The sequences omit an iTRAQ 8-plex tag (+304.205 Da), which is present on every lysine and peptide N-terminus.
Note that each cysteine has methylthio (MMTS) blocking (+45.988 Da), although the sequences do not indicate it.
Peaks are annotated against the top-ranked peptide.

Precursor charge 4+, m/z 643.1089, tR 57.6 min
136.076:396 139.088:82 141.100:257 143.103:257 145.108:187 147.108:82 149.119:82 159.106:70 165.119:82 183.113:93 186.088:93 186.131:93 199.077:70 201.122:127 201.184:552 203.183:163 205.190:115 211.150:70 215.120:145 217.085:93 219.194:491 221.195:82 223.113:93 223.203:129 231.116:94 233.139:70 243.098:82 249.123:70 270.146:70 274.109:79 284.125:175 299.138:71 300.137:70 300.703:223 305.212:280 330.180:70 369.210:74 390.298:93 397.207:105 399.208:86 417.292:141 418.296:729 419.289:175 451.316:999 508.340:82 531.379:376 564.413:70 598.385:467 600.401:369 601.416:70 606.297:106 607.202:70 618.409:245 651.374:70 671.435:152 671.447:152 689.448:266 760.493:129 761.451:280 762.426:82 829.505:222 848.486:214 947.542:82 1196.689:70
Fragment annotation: y1+ +K at 451.316, y2+ +F at 598.385, y3+ +Y at 761.451, y4+ +S at 848.486, y5+ +V at 947.542, b1+ +I at 418.296, b2+ +I at 531.379, b3+ +S at 618.409, b4+ +A at 689.448, b5+ +A at 760.493, b3-H2O+ at 600.401, b4-H2O+ at 671.435, b6-H2O+ at 829.505, a1+ at 390.298, internal-IS-H2O at 183.113, internal-AN at 186.088, internal-IS at 201.122, internal-FT at 249.123, immonium Y at 136.076, intact tag at 305.212
Peptide candidates:
* IISAASEGGANVFTVSYFK (confidence 99%)
Modified residues: only the fixed ones
Elemental formula: C104[13C]14H185N27[15N]2O34
Monoisotopic mass: 2568.4049 Da
Error: +0.6 ppm
Explained intensity: 51%
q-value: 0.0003
Protein: Aspartate--tRNA ligase, cytoplasmic (DARS1, P14868)
Protein positions: 223-241
Protein's organism: Homo sapiens
Observed mass: 2568.406 Da
Residues whose order the peaks leave open: S6-T14

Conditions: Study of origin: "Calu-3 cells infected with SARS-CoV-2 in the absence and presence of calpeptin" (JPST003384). Organism of origin: Homo sapiens. Protein cleavage by trypsin. Mass spectrometer used: TripleTOF 5600.